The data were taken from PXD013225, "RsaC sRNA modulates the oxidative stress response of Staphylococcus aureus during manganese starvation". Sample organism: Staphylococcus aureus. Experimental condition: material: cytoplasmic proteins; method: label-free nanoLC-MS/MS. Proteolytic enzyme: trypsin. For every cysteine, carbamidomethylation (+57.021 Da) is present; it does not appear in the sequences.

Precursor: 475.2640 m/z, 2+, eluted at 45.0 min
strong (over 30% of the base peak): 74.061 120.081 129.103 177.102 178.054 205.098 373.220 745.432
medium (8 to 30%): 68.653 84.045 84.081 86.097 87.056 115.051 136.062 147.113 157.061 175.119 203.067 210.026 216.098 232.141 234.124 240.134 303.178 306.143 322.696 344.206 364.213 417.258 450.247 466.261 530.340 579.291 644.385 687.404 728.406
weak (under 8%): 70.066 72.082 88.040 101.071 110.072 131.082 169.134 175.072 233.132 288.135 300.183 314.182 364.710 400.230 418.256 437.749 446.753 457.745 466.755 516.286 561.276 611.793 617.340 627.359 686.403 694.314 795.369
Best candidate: GFTNINRK
Conf.: 99%
Mods: none | Chemical formula: C41H68N14O12 | Calculated monoisotopic mass: 948.5141 Da | Precursor mass error: -0.7 ppm | Intensity explained: 63% | Bond coverage: 6 of 7 | Species: Staphylococcus aureus | Measured neutral mass: 948.513 Da | Order not fixed by the main ion series: N6-R7
Peak labels: 74.061 = immonium T, 84.081 = immonium K-NH3, 86.097 = immonium L/I, 87.056 = immonium N, 120.081 = immonium F, 129.103 = y1-H2O, 147.113 = y1, 177.102 = a2, 205.098 = b2, 216.098 = int(TN), 288.135 = b3-H2O, 306.143 = b3, 314.182 = y5-NH3++, 322.696 = y5++, 364.213 = y6-H2O++, 364.710 = y6-NH3++, 373.220 = y6++, 400.230 = y3-NH3, 417.258 = y3, 437.749 = y7-H2O++, 446.753 = y7++, 466.261 = prec-H2O++, 466.755 = prec-NH3++, 530.340 = y4, 627.359 = y5-NH3, 644.385 = y5, 728.406 = y6-NH3, 745.432 = y6
Further peaks fit a co-eluting peptide: SDNNKATDEFQR (3+, m/z 475.55): 175.119 = y1, 203.067 = b2, 303.178 = y2, 450.247 = y3, 579.291 = y4, 694.314 = y5, 795.369 = y6